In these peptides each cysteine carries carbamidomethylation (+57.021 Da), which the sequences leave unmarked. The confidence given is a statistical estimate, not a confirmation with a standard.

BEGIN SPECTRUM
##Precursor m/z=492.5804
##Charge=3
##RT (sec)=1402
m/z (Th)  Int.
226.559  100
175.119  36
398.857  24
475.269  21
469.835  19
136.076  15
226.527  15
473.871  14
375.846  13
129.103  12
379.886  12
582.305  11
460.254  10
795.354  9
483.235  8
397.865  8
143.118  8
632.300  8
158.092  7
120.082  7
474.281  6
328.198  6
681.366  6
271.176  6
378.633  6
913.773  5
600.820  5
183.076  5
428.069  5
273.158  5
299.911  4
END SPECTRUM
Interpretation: RNPDVVYGDGVER [0.99]
Modified residues: none; Chemical formula: C62H98N20O22; Calculated monoisotopic mass: 1474.7165 Da; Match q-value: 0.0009; Protein match: beta-glucosidase (FOMPIDRAFT_100966, S8DXL7); Neutral mass: 1474.719 Da; Order not shown by the fragments: R1-D4, G8-D9, G10-E12
Explained peaks: 136.076 imm(Y), 158.092 y1-NH3, 175.119 y1, 460.254 y4, 483.235 b4, 582.305 b5, 632.300 y6, 681.366 b6, 795.354 y7

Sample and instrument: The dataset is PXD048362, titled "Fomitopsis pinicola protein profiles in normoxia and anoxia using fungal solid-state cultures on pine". Organism: Fomitopsis pinicola. Proteolytic enzyme: trypsin. The peptides were measured on Orbitrap Exploris 480.